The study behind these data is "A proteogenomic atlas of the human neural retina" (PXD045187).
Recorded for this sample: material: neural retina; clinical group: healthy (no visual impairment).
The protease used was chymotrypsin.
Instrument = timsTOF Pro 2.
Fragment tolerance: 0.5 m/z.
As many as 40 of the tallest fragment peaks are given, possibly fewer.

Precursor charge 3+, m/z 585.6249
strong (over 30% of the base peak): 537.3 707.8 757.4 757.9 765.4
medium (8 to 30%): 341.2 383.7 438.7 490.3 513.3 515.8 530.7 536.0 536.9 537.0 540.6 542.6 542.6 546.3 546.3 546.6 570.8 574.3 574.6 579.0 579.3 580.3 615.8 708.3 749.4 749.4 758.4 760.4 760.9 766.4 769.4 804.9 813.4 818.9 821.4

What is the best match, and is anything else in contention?
LQVQQQHQPQQQQH
ID confidence: 99%

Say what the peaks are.
341.2: b3 | 515.8: y8++ | 707.8: y11++ | 757.4: y12++ | 765.4: y6 | 766.4: y6 13C | 821.4: y13++

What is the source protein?
Transcription initiation factor IIA subunit 1 (GTF2A1, P52655), residues 68 to 81.

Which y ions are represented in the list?
y6, y8, y11, y12 and y13.